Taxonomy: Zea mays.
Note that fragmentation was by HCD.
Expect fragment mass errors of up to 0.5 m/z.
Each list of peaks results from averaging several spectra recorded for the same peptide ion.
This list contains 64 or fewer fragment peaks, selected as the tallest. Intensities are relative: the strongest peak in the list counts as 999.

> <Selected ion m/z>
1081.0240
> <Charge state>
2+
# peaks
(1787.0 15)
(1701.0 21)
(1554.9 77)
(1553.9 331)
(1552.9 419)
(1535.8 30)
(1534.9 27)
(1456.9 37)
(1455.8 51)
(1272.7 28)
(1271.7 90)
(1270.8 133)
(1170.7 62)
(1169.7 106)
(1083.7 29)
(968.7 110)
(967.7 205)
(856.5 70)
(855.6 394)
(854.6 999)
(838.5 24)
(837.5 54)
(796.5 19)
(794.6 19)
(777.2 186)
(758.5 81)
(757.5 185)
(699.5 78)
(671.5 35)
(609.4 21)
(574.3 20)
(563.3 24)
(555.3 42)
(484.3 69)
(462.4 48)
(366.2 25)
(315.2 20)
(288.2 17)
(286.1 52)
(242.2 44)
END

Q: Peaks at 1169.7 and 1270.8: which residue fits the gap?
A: The separation is 101.1, consistent with threonine (T) at residue mass 101.0.

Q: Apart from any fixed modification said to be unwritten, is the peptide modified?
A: Modifications to report: none.

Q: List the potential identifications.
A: DSTASFPGQTSDLPPPTSSLR, probability 0.99

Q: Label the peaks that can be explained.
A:
m/z 288.2: y2
m/z 563.3: y5
m/z 757.5: y7
m/z 854.6: y8
m/z 967.7: y9
m/z 1169.7: y11
m/z 1270.8: y12
m/z 1455.8: y14
m/z 1552.9: y15
m/z 777.2: y15 2+
m/z 609.4: b6
m/z 837.5: y8-NH3
m/z 1534.9: y15-H2O
m/z 1535.8: y15-NH3
m/z 286.1: b3-H2O
m/z 758.5: y7 iso1
m/z 838.5: y8-NH3 iso1
m/z 855.6: y8 iso1
m/z 968.7: y9 iso1
m/z 1170.7: y11 iso1
m/z 1271.7: y12 iso1
m/z 1456.9: y14 iso1
m/z 1553.9: y15 iso1

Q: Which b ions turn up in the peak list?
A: b6.

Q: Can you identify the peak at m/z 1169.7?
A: The signal at m/z 1169.7 corresponds to y11, namely the last 11 residues (SDLPPPTSSLR), charge 1+.

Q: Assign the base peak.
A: The peak at m/z 854.6 belongs to y8, i.e. the last 8 residues (PPPTSSLR), charge 1+.

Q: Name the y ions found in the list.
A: y2, y5, y7, y8, y9, y11, y12, y14 and y15.